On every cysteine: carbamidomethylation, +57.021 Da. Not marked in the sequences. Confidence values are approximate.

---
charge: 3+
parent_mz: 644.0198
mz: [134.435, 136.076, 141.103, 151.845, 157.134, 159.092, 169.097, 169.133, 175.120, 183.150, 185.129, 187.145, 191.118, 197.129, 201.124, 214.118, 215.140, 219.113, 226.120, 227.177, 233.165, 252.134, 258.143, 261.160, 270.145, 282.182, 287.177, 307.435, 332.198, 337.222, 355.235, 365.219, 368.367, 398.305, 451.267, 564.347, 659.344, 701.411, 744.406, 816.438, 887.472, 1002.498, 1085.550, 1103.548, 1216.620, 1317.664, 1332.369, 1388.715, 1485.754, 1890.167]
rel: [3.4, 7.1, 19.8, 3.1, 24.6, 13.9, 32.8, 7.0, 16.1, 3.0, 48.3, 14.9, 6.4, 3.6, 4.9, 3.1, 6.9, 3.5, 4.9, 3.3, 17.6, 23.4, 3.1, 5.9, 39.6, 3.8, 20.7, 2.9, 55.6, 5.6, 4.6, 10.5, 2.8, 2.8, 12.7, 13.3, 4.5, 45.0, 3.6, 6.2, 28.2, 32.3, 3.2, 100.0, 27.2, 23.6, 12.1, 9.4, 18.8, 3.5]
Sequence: LAFLPATITDADHLYLR
Probability correct: 99%
Intensity explained: 85%
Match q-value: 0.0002
Protein: 3-phytase (BJF96_g4561, A0A444S081)
Protein's organism: Verticillium dahliae
Residues whose order the peaks leave open: L1-A2, Y15-L16
Peak identities: {"imm Y": 136.076, "int PA-CO": 141.103, "a2": 157.134, "int PA": 169.097, "y1": 175.120, "b2": 185.129, "int TI-CO": 187.145, "int AF-CO": 191.118, "int TI-H2O": 197.129, "int TI": 215.140, "int AF": 219.113, "int FL-CO": 233.165, "int PAT-H2O": 252.134, "int FL": 261.160, "int PAT": 270.145, "int LPA": 282.182, "b3": 332.198, "y3": 451.267, "y4": 564.347, "y11²⁺": 659.344, "y5": 701.411, "y6": 816.438, "y7": 887.472, "y8": 1002.498, "y9-H2O": 1085.550, "y9": 1103.548, "y10": 1216.620, "y11": 1317.664, "y12": 1388.715, "y13": 1485.754}

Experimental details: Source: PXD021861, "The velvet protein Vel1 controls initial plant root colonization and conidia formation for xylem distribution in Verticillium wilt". The sample was obtained from Verticillium dahliae JR2. Recorded for this sample: strain: JR2; material: mycelium; medium: potato dextrose medium; time: 72 h growth; extract: GFP-Trap affinity pull-down. Cleavage enzyme: trypsin. Source instrument: Q Exactive HF. Where isotope peaks gave a fragment's charge, it was converted to its singly charged m/z.